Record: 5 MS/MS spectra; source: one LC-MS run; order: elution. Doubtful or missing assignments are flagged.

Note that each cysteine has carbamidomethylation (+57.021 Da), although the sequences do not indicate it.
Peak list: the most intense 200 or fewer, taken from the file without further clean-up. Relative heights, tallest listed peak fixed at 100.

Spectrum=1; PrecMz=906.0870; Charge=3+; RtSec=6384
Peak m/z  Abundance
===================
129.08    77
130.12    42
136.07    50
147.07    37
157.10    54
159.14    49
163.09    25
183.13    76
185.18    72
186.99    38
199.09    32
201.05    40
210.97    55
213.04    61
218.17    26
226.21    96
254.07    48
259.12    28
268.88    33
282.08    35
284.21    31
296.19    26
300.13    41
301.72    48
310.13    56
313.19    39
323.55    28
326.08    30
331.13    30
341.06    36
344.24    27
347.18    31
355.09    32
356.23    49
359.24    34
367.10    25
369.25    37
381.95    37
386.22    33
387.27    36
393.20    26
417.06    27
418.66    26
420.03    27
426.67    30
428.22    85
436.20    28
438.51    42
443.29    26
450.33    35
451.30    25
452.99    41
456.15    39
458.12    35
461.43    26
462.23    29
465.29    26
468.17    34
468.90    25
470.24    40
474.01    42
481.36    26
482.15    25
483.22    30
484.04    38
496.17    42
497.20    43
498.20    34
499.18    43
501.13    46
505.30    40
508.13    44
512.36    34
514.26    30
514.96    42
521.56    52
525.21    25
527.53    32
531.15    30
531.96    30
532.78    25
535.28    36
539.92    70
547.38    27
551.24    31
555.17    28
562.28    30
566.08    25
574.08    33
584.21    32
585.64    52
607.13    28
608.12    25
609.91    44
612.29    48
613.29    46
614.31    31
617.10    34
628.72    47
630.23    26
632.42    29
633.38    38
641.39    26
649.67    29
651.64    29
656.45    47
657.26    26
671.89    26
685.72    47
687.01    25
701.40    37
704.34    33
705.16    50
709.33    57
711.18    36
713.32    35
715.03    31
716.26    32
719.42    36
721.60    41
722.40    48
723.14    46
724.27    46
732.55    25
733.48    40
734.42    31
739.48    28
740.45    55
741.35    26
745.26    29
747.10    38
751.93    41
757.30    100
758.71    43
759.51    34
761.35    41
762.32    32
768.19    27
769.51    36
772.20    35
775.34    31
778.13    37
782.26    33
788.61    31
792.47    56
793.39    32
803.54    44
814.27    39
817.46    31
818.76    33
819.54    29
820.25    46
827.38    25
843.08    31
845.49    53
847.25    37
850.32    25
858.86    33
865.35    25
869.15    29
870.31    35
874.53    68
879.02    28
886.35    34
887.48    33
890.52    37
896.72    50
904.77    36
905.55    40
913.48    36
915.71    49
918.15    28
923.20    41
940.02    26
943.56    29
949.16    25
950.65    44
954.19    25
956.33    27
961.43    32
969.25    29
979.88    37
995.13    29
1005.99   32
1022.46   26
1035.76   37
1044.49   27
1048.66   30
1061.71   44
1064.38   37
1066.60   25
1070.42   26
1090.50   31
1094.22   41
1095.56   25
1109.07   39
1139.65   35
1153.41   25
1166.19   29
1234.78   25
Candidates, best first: unassigned

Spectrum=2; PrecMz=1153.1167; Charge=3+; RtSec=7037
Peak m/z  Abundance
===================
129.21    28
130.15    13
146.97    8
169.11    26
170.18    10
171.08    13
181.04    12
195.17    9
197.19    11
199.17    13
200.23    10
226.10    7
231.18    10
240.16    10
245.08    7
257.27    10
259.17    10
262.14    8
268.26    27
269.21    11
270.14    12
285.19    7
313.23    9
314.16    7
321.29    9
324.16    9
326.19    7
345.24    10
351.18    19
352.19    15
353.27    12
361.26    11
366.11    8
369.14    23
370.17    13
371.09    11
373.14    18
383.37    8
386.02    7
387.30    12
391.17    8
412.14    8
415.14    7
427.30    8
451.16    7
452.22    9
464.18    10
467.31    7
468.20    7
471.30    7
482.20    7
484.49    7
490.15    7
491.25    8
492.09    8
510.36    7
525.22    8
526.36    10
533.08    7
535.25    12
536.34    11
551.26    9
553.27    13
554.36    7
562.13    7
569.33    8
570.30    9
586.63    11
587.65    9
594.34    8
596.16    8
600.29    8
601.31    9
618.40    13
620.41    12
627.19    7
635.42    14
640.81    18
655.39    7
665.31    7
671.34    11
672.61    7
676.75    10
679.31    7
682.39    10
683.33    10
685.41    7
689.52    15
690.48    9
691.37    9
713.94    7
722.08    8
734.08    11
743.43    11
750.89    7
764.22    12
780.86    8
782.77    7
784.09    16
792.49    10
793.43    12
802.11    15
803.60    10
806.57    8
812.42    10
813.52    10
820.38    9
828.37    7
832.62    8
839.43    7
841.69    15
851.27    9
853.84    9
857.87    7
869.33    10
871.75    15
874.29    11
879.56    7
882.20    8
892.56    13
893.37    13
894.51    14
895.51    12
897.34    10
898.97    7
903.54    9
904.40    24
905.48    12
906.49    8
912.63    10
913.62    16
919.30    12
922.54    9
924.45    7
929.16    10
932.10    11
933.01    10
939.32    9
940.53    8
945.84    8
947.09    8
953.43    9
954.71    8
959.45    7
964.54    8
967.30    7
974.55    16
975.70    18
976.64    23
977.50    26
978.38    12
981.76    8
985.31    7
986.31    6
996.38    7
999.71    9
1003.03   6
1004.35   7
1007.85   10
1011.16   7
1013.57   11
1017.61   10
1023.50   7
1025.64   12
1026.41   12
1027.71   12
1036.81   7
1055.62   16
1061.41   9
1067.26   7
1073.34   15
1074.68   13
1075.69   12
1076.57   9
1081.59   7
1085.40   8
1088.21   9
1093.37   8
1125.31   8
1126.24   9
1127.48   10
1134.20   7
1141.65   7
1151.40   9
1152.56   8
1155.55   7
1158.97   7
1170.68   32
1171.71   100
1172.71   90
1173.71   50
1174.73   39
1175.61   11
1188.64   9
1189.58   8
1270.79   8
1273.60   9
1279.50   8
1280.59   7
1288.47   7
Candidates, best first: no peptide assigned

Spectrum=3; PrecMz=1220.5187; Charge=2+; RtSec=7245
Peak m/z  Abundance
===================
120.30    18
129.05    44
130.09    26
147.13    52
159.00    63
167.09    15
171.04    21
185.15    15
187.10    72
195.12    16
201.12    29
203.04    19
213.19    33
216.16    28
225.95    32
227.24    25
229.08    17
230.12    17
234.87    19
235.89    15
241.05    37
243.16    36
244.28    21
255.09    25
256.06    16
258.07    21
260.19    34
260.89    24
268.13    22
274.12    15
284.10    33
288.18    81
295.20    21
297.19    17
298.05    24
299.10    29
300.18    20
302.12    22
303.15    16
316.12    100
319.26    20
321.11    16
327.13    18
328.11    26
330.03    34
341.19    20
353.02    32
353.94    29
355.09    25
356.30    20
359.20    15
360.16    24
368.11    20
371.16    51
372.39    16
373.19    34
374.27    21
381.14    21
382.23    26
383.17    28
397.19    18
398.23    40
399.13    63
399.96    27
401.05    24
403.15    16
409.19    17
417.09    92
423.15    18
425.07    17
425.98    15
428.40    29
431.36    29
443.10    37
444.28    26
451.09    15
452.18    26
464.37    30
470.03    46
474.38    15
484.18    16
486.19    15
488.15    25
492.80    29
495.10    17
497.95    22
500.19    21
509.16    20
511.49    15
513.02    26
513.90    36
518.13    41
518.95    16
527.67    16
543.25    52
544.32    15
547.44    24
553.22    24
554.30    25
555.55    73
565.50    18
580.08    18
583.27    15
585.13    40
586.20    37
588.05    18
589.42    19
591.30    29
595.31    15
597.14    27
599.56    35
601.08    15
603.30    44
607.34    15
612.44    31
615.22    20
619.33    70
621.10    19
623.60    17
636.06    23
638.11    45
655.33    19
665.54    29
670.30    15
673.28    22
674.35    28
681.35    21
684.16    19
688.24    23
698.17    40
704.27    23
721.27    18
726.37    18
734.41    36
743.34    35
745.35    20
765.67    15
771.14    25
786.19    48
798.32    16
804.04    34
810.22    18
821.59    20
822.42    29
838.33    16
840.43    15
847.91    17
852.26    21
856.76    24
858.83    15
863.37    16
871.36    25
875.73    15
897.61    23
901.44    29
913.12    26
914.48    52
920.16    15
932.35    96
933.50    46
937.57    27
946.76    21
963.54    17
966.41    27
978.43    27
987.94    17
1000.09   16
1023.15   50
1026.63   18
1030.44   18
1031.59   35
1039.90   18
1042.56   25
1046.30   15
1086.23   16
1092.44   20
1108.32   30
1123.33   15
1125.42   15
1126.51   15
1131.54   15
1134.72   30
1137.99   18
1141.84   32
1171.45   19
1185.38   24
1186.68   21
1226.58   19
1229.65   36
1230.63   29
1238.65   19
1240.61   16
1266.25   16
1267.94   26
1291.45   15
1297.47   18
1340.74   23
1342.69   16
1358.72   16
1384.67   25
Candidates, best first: unassigned

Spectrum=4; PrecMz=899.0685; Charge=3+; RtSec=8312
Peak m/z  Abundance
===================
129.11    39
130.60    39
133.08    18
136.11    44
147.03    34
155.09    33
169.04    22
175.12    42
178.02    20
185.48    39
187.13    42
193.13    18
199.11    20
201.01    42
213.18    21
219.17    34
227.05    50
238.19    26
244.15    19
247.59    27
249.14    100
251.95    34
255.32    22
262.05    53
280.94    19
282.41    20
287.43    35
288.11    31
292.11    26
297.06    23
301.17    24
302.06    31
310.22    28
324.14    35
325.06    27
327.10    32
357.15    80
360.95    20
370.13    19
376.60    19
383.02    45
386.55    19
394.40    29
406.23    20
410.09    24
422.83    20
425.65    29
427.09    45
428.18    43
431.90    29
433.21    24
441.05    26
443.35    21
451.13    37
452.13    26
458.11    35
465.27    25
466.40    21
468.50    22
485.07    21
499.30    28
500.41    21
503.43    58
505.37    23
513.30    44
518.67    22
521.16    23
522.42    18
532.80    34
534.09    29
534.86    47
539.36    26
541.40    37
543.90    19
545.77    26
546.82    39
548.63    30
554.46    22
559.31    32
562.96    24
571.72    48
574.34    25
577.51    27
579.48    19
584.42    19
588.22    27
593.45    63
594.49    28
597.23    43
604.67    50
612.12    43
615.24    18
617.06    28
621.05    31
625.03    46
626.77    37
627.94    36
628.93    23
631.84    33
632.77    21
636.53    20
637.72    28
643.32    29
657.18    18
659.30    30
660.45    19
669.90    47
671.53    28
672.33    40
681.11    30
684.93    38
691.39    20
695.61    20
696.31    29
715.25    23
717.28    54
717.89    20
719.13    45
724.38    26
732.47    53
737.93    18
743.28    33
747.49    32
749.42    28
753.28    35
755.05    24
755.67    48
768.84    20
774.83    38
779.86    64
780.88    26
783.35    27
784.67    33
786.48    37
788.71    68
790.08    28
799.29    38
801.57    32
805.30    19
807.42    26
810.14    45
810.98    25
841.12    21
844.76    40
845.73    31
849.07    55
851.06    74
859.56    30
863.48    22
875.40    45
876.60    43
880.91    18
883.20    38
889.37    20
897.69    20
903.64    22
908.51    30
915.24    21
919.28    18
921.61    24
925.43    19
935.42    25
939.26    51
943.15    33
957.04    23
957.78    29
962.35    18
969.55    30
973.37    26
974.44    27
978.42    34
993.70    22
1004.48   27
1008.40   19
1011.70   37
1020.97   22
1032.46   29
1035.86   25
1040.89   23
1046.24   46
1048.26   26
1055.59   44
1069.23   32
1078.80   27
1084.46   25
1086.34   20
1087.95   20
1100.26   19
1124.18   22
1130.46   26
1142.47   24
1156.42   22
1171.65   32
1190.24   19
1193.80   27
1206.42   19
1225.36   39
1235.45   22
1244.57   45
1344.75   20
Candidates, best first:
1. YIFEDNNDELVDS[Phospho]SDAALTAGIDK | about even, 40%
2. YIFEDNNDELVDSS[Phospho]DAALTAGIDK | less likely, 35%
3. something else | less likely, 25%
Fragment matches (best match):
136.11  immonium Y
249.14  a2
503.43  y5
604.67  y6
615.24  y12^2
672.33  y13^2
788.71  y8
859.56  y9
957.78  y18^2
974.44  y10
1048.26  b19-H3PO4^2

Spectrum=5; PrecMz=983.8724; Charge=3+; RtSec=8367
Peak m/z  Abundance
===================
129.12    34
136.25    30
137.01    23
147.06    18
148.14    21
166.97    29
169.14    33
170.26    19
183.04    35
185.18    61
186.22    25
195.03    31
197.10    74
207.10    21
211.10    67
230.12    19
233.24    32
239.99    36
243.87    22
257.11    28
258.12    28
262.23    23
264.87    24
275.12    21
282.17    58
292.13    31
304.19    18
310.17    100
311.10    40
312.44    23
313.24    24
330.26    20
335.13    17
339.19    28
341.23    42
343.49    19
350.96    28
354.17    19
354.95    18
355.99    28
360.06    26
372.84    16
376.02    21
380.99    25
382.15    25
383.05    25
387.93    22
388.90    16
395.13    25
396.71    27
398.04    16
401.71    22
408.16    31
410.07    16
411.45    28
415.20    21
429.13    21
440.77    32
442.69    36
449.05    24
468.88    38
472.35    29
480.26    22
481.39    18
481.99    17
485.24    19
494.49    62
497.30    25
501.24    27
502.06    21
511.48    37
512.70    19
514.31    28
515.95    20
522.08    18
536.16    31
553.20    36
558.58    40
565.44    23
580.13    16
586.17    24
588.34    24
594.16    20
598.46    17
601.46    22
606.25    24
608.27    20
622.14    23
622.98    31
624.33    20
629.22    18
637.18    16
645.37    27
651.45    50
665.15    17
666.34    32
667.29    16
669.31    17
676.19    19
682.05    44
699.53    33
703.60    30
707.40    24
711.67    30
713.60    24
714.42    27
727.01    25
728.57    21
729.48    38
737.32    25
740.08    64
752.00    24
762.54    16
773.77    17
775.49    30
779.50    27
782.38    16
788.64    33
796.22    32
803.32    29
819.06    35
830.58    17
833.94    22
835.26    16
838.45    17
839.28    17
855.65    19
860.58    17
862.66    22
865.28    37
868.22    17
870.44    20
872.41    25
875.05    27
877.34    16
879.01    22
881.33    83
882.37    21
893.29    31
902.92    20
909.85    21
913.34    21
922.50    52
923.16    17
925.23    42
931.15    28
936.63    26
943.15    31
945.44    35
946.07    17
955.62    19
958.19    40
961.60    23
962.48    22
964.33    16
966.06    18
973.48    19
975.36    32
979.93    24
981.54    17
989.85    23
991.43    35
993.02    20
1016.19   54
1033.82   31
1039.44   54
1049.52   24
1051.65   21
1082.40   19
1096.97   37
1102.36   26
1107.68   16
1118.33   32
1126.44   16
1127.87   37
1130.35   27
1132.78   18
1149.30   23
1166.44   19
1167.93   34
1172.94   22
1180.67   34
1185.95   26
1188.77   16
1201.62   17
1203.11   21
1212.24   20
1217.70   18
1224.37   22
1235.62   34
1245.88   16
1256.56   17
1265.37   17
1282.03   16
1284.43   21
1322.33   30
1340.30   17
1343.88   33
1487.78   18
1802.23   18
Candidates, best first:
1. LPVIAVNDNPVVPRPS[Phospho]TEVNLGSLLQK | about even, 55%
2. LPVIAVNDNPVVPRPST[Phospho]EVNLGSLLQK | about even, 40%
Taxon: Saccharomyces cerevisiae
Fragment matches (best match):
129.12  y1-H2O
147.06  y1
183.04  a2
211.10  b2
275.12  y2
282.17  a3
310.17  b3
494.49  b5
501.24  y4
588.34  y5
645.37  y6
665.15  b13^2
707.40  b7
872.41  y8
936.63  b9
1039.44  b19^2
1096.97  b20^2
1132.78  b22-H3PO4^2 or b11
1201.62  y11

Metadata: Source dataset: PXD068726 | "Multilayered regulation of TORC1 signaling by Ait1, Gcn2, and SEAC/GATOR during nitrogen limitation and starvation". Taxon: Saccharomyces cerevisiae. The protein sample was treated with trypsin for digestion. The instrument in this experiment was Orbitrap Fusion Lumos. Expect fragment mass errors of up to 0.5 m/z.